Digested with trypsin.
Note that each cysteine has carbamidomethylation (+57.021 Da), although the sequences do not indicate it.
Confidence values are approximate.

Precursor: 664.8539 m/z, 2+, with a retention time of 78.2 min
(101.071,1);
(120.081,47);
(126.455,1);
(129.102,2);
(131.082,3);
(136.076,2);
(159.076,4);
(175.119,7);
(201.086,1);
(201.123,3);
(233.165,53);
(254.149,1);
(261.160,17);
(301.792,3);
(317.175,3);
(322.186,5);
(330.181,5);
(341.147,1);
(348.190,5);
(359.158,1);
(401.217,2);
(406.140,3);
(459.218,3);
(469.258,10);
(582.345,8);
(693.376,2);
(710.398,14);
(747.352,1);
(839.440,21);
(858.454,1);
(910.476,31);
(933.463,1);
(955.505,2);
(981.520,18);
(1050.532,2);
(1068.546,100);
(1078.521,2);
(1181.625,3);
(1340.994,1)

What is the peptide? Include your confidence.
FLSAAEQLFFR - confident, 99%

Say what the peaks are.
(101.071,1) [imm(Q)];
(120.081,47) [imm(F)];
(126.455,1) [n/a];
(129.102,2) [n/a];
(131.082,3) [internal SA-28];
(136.076,2) [n/a];
(159.076,4) [internal SA];
(175.119,7) [y1];
(201.086,1) [internal AE];
(201.123,3) [internal LS];
(233.165,53) [a2];
(254.149,1) [n/a];
(261.160,17) [b2];
(301.792,3) [n/a];
(317.175,3) [n/a];
(322.186,5) [y2];
(330.181,5) [b3-18];
(341.147,1) [n/a];
(348.190,5) [b3];
(359.158,1) [internal SAAE];
(401.217,2) [b4-18];
(406.140,3) [n/a];
(459.218,3) [n/a];
(469.258,10) [y3];
(582.345,8) [y4];
(693.376,2) [y5-17];
(710.398,14) [y5];
(747.352,1) [n/a];
(839.440,21) [y6];
(858.454,1) [n/a];
(910.476,31) [y7];
(933.463,1) [n/a];
(955.505,2) [n/a];
(981.520,18) [y8];
(1050.532,2) [y9-18];
(1068.546,100) [y9];
(1078.521,2) [n/a];
(1181.625,3) [y10];
(1340.994,1) [n/a]

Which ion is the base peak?
m/z 1068.546 = y9; the last 9 residues (SAAEQLFFR), charge 1+.

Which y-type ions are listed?
y1, y2, y3, y4, y5, y6, y7, y8, y9 and y10.